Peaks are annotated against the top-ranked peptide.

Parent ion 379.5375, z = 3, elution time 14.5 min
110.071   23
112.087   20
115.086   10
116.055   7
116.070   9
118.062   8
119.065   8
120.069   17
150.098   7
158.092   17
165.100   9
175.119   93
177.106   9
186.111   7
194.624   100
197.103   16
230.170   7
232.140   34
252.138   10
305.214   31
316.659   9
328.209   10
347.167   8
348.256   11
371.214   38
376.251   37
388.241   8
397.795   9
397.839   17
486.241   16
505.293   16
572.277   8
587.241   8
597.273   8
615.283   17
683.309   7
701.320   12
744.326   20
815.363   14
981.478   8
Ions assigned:
194.624 → y3(2+)
175.119 → y1
371.214 → y3-NH3
376.251 → b1
305.214 → whole tag
744.326 → y6-NH3
112.087 → imm. R-NH3
158.092 → y1-NH3
615.283 → y5-NH3
505.293 → b2
486.241 → y4-NH3
348.256 → a1
252.138 → y4(2+)
316.659 → y5(2+)
388.241 → y3
186.111 → y3-NH3(2+)
Possible peptides:
  [TMTpro]-AEEDGRR (prob. 0.99)
Calculated monoisotopic mass: 1135.5906 Da
Precursor error: +0.0 ppm
Bonds covered: 5 of 6
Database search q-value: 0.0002
Species: Mus musculus
Observed mass: 1135.591 Da
Order taken from the database: G5-R6

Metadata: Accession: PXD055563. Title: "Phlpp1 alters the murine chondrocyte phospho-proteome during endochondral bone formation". Sampled organism(s): Mus musculus. Proteolysis was carried out with trypsin. Data were collected on Orbitrap Fusion Lumos.